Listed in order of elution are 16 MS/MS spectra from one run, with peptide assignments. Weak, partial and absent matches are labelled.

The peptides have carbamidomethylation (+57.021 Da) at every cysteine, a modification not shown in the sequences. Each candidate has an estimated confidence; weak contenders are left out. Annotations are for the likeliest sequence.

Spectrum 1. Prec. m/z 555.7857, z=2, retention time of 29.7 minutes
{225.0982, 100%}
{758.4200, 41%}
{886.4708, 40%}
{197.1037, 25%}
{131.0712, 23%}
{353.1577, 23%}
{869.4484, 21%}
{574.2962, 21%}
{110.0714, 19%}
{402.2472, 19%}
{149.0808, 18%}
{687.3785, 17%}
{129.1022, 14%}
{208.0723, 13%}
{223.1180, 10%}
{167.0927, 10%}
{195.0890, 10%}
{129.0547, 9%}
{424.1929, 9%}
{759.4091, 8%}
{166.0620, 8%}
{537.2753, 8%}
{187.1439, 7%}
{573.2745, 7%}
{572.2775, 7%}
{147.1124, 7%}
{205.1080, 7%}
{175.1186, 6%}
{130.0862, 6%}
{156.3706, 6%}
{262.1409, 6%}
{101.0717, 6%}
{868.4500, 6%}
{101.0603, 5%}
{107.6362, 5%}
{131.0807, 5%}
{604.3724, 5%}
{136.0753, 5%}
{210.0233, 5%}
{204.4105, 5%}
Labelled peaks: y1 175.1186, y4 402.2472, y6 574.2962, y7 687.3785, y8 758.4200, y9 886.4708, b2 225.0982, b3 353.1577, b4 424.1929, b5 537.2753, y9-H2O 868.4500, y9-NH3 869.4484, a2 197.1037, Q immonium 101.0717, H immonium 110.0714
Rank 1: SHQALGDVAGR (confidence 99%)
Chemical formula: C45H75N17O16; Mass error: -0.8 ppm; Protein match: Low-density lipoprotein receptor (LDLR, P01130); Protein's organism: Homo sapiens; Observed mass: 1109.557 Da

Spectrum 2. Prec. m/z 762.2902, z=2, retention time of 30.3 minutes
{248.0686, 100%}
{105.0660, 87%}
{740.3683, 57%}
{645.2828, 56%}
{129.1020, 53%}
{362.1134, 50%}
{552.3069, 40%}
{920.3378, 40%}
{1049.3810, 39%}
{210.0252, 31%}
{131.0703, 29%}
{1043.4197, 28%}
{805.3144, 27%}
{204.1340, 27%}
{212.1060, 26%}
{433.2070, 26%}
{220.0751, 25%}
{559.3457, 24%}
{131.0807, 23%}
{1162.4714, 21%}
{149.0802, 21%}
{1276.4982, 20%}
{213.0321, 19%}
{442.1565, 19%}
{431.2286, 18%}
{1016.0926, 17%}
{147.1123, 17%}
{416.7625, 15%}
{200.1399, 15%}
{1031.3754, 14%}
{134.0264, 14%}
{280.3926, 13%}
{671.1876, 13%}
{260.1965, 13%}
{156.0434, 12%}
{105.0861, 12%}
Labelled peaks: y1 147.1123, y2 204.1340, y4 433.2070, y6 645.2828, y7 805.3144, y8 920.3378, y9 1049.3810, y10 1162.4714, y11 1276.4982, b2 248.0686, b3 362.1134, y1-H2O 129.1020, y9-H2O 1031.3754, a2 220.0751, int(PDNN(+0.98)) 442.1565
Rank 1: SCNLEDCPDNN(+0.98)GK (confidence 90%); or SCNLEDCPDN(+0.98)NGK (confidence 5%)
Chemical formula: C57H90N18O27S2; Mass error: -0.4 ppm; Protein match: A disintegrin and metalloproteinase with thrombospondin motifs 1 (ADAMTS1, Q9UHI8); Protein's organism: Homo sapiens; Observed mass: 1522.566 Da

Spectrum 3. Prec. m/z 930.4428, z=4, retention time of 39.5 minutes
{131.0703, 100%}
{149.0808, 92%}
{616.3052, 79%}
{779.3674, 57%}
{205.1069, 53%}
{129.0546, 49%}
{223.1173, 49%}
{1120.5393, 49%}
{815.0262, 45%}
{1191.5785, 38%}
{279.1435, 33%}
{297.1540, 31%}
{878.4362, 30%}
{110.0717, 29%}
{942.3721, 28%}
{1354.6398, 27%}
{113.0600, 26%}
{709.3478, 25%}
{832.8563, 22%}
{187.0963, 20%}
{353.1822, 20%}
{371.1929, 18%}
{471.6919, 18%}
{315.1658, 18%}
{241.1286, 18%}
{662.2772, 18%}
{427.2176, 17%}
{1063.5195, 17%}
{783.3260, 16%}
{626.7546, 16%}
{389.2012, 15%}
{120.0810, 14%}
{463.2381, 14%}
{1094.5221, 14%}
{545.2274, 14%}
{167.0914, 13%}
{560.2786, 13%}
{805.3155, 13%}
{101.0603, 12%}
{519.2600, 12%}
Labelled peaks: b6 805.3155, b7 942.3721, b7++ 471.6919, b8++ 545.2274, b9++ 626.7546, b10++ 662.2772, b13++ 783.3260, b14++ 832.8563, b2-NH3 241.1286, H immonium 110.0717, F immonium 120.0810
Rank 1: TREEECHFYAGGQVYPGEASRVSVADHSLHLSK isolated at M+2 (confidence 60%)
Observed mass: 3717.742 Da (M+2 peak)

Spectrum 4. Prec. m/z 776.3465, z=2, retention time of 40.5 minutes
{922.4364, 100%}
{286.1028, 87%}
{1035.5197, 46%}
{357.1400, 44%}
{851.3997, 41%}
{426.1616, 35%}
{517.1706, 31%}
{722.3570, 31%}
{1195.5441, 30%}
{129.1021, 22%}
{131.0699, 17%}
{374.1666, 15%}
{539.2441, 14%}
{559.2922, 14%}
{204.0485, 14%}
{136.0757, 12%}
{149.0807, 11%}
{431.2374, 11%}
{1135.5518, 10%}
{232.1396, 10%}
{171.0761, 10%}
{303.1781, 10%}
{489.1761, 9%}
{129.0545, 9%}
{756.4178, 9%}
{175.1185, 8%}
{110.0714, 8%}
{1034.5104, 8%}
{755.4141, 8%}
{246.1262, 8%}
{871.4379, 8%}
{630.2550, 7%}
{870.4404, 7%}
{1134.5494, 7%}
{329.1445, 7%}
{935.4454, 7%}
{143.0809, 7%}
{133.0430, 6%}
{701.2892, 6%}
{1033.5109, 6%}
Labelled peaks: y1 175.1185, y2 232.1396, y3 303.1781, y4 431.2374, y5 559.2922, y6 722.3570, y7 851.3997, y8 922.4364, y9 1035.5197, y10 1195.5441, b2 171.0761, b3 286.1028, b4 357.1400, b5 517.1706, b6 630.2550, b7 701.2892, a2 143.0809, a4 329.1445, a5 489.1761, C(cam) immonium 133.0430, Y immonium 136.0757
Rank 1: (+26.02)-SGDACIAEYQQAGR (confidence 90%)
Mass error: +0.1 ppm; Protein match: Bifunctional ligase/repressor BirA (birA, P06709); Protein's organism: Escherichia coli; Observed mass: 1550.678 Da

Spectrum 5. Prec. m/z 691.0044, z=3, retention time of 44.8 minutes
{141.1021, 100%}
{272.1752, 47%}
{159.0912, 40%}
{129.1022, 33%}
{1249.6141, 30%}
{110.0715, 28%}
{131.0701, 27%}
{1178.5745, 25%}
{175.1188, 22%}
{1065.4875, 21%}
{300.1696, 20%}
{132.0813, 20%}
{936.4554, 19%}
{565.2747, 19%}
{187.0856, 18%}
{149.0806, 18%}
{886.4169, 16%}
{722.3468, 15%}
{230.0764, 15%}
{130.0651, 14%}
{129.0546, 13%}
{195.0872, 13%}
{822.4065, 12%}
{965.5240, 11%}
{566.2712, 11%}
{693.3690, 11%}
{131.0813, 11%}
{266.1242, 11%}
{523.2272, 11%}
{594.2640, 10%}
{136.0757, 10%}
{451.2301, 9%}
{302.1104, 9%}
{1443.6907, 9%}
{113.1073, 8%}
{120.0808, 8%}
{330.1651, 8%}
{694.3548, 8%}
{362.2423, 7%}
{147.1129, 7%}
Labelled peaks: y1 175.1188, y3 451.2301, y4 565.2747, y5 693.3690, y6 822.4065, y7 936.4554, y8 1065.4875, y9 1178.5745, y12 1443.6907, y12++ 722.3468, y15++ 886.4169, b2 300.1696, b11 1249.6141, a2 272.1752, int(GH) 195.0872, int(N(+0.98)N) 230.0764, int(GHA) 266.1242, int(WN(+0.98)) 302.1104, H immonium 110.0715, F immonium 120.0808, W immonium 159.0912
Rank 1: LWN(+0.98)NVGHALENEKNFER (confidence 60%); or LWNN(+0.98)VGHALENEKNFER (confidence 35%)
Protein match: Protein O-mannosyl-transferase TMTC3 (TMTC3, Q6ZXV5); Protein's organism: Homo sapiens; Observed mass: 2069.991 Da

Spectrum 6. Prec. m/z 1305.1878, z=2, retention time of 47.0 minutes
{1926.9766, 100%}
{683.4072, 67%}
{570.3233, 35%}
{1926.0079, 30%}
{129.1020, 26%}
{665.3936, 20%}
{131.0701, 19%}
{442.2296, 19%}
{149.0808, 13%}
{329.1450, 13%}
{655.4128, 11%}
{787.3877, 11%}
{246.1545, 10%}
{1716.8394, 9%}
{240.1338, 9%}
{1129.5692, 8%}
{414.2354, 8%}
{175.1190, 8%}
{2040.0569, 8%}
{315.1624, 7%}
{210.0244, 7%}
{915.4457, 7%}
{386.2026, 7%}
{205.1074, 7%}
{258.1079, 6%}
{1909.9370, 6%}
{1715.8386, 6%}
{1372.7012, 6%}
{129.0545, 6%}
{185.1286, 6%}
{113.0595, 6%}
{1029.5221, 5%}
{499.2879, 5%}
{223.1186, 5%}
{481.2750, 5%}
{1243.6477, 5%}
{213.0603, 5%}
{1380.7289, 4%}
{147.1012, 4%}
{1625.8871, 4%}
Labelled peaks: y1 175.1190, y2 246.1545, y7 787.3877, y9 1029.5221, y11 1243.6477, y12 1372.7012, y15 1716.8394, y16++ 915.4457, y17 1926.9766, y18 2040.0569, b2 185.1286, b5 442.2296, b6 570.3233, b7 683.4072, y17-NH3 1909.9370, b7-H2O 665.3936, a5 414.2354, a7 655.4128, int(QE) 258.1079, int(AAGE) 329.1450, int(AGEK) 386.2026
Rank 1: IAAGEKIPLSQEEITLQ(+0.98)GHAFEAR (confidence 55%); or IAAGEKIPLSQ(+0.98)EEITLQGHAFEAR (confidence 5%)
Observed mass: 2608.361 Da

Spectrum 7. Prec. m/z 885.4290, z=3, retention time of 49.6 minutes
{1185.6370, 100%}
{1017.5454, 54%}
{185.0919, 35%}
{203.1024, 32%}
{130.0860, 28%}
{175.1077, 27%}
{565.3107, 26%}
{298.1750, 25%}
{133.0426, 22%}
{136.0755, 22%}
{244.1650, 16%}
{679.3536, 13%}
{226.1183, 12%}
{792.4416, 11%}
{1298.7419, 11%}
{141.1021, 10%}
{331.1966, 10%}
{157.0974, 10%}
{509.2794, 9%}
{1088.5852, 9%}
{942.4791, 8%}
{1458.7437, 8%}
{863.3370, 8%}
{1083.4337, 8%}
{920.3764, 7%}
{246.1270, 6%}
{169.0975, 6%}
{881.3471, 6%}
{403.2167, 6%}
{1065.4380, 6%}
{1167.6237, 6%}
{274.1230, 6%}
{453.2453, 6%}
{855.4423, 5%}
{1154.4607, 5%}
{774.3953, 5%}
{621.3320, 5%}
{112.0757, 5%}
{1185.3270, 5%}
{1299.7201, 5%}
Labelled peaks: y2 244.1650, y3 331.1966, y5 565.3107, y6 679.3536, y7 792.4416, y9 1017.5454, y9++ 509.2794, y10 1088.5852, y11 1185.6370, y12 1298.7419, y13 1458.7437, b2 203.1024, b4 403.2167, b9 920.3764, b10 1083.4337, y1-NH3 130.0860, y3-H2O++ 157.0974, y4-NH3++ 226.1183, y11-H2O 1167.6237, b2-H2O 185.0919, b3-H2O 298.1750, b10-H2O 1065.4380, a2 175.1077, int(PA-CO) 141.1021, int(PA) 169.0975, int(LC-CO) 246.1270, int(LC) 274.1230, int(PQIN) 453.2453, int(PAPQIN) 621.3320, C(cam) immonium 133.0426, Y immonium 136.0755
Rank 1: TTLSN(+0.98)GGCQYLCLPAPQINPHSPK (confidence 90%); or TTLSNGGCQ(+0.98)YLCLPAPQINPHSPK (confidence 5%)
Chemical formula: C114H180N32O37S2; Mass error: +0.9 ppm; Protein match: Low-density lipoprotein receptor (LDLR, P01130); Protein's organism: Homo sapiens; Observed mass: 2653.265 Da

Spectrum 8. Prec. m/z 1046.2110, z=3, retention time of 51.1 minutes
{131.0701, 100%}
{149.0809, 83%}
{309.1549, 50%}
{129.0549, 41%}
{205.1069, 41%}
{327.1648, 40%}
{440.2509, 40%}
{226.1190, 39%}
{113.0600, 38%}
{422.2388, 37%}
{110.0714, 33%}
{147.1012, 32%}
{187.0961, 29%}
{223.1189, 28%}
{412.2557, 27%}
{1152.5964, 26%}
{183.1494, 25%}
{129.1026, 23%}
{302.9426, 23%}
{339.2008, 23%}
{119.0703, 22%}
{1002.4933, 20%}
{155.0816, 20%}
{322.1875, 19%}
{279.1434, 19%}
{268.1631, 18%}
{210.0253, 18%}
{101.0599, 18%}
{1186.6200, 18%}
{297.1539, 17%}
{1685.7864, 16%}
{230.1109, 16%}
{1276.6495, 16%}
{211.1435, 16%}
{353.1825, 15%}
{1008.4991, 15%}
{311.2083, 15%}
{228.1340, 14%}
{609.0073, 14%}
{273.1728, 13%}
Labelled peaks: y10 1002.4933, y12 1186.6200, y16 1685.7864, b2 211.1435, b3 268.1631, b4 339.2008, b5 440.2509, y1-H2O 129.1026, b5-H2O 422.2388, a2 183.1494, a4 311.2083, a5 412.2557, int(PGA) 226.1190, int(VAG) 228.1340, int(GAT) 230.1109, int(PGAT) 327.1648, H immonium 110.0714
Rank 1: LPGATPGLTTVEIVTM(+15.99)SHQALGDVAGRGNEK isolated at M+1 (confidence 45%); or LPGATP(+15.99)GLTTVEIVTMSHQALGDVAGRGNEK isolated at M+1 (confidence 10%)
Observed mass: 3135.611 Da (M+1 peak)

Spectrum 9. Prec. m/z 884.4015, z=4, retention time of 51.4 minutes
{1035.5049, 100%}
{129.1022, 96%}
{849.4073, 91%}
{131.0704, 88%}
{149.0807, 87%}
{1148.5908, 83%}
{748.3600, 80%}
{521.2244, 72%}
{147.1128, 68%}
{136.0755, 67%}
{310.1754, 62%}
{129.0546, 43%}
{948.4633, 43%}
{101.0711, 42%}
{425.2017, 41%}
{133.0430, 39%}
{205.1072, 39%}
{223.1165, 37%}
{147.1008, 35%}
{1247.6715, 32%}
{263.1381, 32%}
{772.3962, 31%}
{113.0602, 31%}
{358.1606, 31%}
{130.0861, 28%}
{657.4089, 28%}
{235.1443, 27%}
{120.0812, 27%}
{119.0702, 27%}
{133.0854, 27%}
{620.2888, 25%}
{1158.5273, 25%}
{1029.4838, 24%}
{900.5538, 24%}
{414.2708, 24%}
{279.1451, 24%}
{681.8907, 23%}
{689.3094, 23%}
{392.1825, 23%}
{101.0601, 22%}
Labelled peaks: y1 147.1128, y2 310.1754, y3 425.2017, y8 1029.4838, y9 1158.5273, y1-H2O 129.1022, y1-NH3 130.0861, int(DEL) 358.1606, int(DYL) 392.1825, Q immonium 101.0711, F immonium 120.0812, C(cam) immonium 133.0430, Y immonium 136.0755
Rank 1: KIHEDELNDMKDYLSQCQQEQESFIDYK isolated at M+1 (confidence 55%)
Observed mass: 3533.577 Da (M+1 peak)

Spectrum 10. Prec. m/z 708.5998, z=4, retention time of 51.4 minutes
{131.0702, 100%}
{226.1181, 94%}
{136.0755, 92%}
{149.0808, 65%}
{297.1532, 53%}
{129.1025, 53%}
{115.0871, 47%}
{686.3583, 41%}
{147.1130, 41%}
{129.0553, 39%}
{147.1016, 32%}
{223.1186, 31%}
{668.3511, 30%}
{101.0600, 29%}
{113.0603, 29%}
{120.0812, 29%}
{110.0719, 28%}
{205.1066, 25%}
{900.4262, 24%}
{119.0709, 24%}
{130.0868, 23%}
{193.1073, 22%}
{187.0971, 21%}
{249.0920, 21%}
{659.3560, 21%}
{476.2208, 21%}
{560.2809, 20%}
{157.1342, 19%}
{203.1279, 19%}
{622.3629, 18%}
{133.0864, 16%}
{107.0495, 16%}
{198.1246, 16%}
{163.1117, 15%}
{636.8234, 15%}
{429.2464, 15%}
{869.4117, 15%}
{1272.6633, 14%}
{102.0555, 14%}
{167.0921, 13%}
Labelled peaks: y1 147.1130, y7 900.4262, y10 1272.6633, y10++ 636.8234, b2 249.0920, b5 476.2208, b7 686.3583, y1-H2O 129.1025, y1-NH3 130.0868, b7-CH4SO 622.3629, b7-H2O 668.3511, E immonium 102.0555, H immonium 110.0719, F immonium 120.0812, Y immonium 136.0755
Rank 1: M(+15.99)TGLGPLPQALYN(+0.98)GEPFKHEEMNIK (confidence 75%); or M(+15.99)TGLGPLPQALYNGEPFKHEEMNIK isolated at M+1 (confidence 10%)
Protein match: UDP-glucose:glycoprotein glucosyltransferase 2 (UGGT2, Q9NYU1); Protein's organism: Homo sapiens; Observed mass: 2830.370 Da

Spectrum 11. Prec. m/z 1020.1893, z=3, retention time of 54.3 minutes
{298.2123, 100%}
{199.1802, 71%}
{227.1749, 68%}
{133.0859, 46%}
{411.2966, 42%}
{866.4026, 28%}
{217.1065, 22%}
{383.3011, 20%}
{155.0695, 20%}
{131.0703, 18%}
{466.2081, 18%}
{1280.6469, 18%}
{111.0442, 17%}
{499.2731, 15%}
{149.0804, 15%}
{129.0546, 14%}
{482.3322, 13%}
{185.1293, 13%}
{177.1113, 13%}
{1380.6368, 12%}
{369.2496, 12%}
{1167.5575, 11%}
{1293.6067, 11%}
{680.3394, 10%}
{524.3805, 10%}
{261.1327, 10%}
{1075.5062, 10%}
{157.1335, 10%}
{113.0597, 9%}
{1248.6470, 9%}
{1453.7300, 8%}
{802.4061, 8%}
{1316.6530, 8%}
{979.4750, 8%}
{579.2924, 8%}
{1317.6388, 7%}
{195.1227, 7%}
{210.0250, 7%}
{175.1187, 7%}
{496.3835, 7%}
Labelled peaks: b2 227.1749, b3 298.2123, b4 411.2966, b5 524.3805, b14 1453.7300, a2 199.1802, a4 383.3011, a5 496.3835, int(ALLA) 369.2496
Rank 1: LIALLAN(+0.98)GEFHSGEQLGETLGM(+15.99)SRAAINK isolated at M+1 (confidence 55%)
Observed mass: 3057.546 Da (M+1 peak)

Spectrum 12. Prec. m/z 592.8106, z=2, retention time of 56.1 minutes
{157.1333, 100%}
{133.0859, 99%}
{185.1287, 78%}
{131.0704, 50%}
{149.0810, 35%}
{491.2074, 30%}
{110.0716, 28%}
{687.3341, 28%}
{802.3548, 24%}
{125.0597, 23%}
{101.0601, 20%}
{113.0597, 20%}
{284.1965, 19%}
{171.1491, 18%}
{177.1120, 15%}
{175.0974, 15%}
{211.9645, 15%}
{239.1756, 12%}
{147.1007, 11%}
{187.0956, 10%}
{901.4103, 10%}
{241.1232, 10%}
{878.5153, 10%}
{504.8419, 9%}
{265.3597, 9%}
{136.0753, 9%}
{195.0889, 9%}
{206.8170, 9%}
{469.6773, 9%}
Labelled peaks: y4 491.2074, y6 687.3341, y7 802.3548, b2 185.1287, b3 284.1965, a2 157.1333, int(HG) 195.0889, H immonium 110.0716
Rank 1: AIVVDPVHGFM (confidence 99%)
Chemical formula: C55H85N13O14S; Mass error: +0.6 ppm; Protein match: Low-density lipoprotein receptor (LDLR, P01130); Protein's organism: Homo sapiens; Observed mass: 1183.607 Da

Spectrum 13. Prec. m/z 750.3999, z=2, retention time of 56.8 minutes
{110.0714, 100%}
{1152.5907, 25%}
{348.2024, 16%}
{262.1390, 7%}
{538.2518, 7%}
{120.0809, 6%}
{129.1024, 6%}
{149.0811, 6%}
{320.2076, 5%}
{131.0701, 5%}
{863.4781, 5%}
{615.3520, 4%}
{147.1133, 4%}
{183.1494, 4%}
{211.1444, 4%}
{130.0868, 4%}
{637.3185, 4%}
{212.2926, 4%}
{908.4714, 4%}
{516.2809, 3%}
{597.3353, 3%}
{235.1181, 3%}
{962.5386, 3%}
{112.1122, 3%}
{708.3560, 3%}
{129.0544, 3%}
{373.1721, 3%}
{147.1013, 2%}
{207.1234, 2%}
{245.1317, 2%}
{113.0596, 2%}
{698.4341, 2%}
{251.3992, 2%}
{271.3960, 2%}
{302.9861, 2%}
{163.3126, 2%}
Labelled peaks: y1 147.1133, y2 262.1390, y4 538.2518, y5 637.3185, y6 708.3560, y8 908.4714, y10 1152.5907, b2 211.1444, b3 348.2024, b8 863.4781, b9 962.5386, y1-H2O 129.1024, y1-NH3 130.0868, y3-H2O 373.1721, a1 112.1122, a2 183.1494, a3 320.2076, int(HP-CO) 207.1234, int(HP) 235.1181, int(PFSLA) 516.2809, int(PFSLAV) 615.3520, H immonium 110.0714, F immonium 120.0809
Rank 1: (+26.02)-LAHPFSLAVFEDK (confidence 85%)
Mass error: +2.2 ppm; Protein match: Low-density lipoprotein receptor (LDLR, P01130); Protein's organism: Homo sapiens; Observed mass: 1498.785 Da

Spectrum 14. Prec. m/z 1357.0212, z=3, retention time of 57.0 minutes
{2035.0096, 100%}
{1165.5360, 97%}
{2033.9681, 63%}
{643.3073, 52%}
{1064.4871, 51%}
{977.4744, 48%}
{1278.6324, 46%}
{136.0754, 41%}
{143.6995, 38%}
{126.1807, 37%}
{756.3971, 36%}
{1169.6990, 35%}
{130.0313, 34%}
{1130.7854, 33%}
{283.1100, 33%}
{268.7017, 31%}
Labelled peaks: y18 2035.0096, b18 2033.9681, Y immonium 136.0754
Rank 1: TDLRFQSSAVMALQEAREAYLVGLFEDTNLCAIHAK isolated at M+1 (confidence 30%); or QVSASELHTSGILGPETLRDLAQGTKTLQEVTEMDSVK (confidence 20%)
Observed mass: 4068.042 Da (M+1 peak)

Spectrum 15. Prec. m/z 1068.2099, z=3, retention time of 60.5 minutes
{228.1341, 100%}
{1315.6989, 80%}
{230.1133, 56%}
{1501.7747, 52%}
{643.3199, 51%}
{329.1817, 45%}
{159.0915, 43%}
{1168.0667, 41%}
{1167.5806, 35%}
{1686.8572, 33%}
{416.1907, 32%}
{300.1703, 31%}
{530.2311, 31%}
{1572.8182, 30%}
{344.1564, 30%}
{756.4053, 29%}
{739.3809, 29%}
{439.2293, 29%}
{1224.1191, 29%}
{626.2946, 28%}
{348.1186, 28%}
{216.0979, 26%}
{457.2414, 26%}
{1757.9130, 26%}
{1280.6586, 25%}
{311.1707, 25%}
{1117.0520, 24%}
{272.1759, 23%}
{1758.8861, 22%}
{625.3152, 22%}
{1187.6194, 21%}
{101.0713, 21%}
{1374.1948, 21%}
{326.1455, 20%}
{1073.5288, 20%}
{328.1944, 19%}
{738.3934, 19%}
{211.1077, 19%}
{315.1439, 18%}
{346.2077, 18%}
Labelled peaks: y11 1187.6194, y12 1315.6989, y13 1501.7747, y14 1572.8182, y15 1686.8572, y16 1757.9130, y20++ 1073.5288, y21++ 1117.0520, y22++ 1167.5806, y23++ 1224.1191, y24++ 1280.6586, b2 228.1341, b3 329.1817, b4 457.2414, b5 643.3199, b6 756.4053, b2-NH3 211.1077, b3-H2O 311.1707, b4-H2O 439.2293, b5-H2O 625.3152, b5-NH3 626.2946, b6-H2O 738.3934, b6-NH3 739.3809, int(NT) 216.0979, int(TQ) 230.1133, int(WL-CO) 272.1759, int(WL) 300.1703, int(QW) 315.1439, int(NTQ-H2O) 326.1455, int(NTQ) 344.1564, int(TQW) 416.1907, Q immonium 101.0713, W immonium 159.0915
Rank 1: INTQWLLTSGTTEANAWKSTLVGHD(-18.01)TFTK (confidence 55%); or INTQWLLTSGTTEANAWKS(-18.01)TLVGHDTFTK (confidence 10%); or INTQWLLTSGTTEANAWKST(-18.01)LVGHDTFTK (confidence 5%); or INTQWLLTSGTTEANAWKSTLVGHDT(-18.01)FTK (confidence 5%)
Observed mass: 3201.608 Da

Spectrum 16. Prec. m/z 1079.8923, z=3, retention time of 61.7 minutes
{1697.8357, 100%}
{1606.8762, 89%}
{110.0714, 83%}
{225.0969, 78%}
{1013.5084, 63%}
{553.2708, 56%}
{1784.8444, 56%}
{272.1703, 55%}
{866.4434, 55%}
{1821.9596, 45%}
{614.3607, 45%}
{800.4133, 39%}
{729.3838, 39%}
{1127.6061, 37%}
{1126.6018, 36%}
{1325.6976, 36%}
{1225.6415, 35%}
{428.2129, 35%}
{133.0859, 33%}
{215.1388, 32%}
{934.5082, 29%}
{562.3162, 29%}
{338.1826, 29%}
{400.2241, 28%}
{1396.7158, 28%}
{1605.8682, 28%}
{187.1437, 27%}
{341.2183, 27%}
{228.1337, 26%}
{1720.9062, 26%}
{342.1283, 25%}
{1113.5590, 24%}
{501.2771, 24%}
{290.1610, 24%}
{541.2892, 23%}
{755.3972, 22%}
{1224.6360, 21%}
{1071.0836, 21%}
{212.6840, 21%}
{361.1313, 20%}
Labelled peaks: y2 272.1703, y3 400.2241, y4 501.2771, y5 614.3607, y6 729.3838, y7 866.4434, y8 1013.5084, y9 1126.6018, y10 1225.6415, y14 1697.8357, y15 1784.8444, b2 215.1388, b8 800.4133, b11 1113.5590, a2 187.1437, int(NL) 228.1337, int(NLL) 341.2183, int(PED) 342.1283, int(TGSD) 361.1313, int(LAEN) 428.2129, H immonium 110.0714, y9 13C 1127.6061
Rank 1: LTGSDVNLLAENLLSPEDMVLFHN(+0.98)LTQPR (confidence 90%)
Chemical formula: C142H229N37O47S; Mass error: +5.0 ppm; Protein match: Low-density lipoprotein receptor (LDLR, P01130); Protein's organism: Homo sapiens; Observed mass: 3236.655 Da

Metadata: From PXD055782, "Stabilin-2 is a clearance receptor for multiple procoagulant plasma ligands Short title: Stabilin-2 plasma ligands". The sample is from Homo sapiens. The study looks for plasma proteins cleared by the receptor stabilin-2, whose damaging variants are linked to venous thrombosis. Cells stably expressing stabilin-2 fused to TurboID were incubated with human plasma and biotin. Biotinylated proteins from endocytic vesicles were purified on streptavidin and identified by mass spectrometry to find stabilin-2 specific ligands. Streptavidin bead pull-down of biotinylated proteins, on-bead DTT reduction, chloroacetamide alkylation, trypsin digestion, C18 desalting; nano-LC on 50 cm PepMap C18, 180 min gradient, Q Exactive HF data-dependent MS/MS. Conditions of this sample: material: cultured cells incubated with human plasma; treatment: human plasma and biotin (TurboID proximity labeling); extract: streptavidin pull-down of biotinylated proteins. Protein cleavage by trypsin. Ion dissociation was performed by HCD.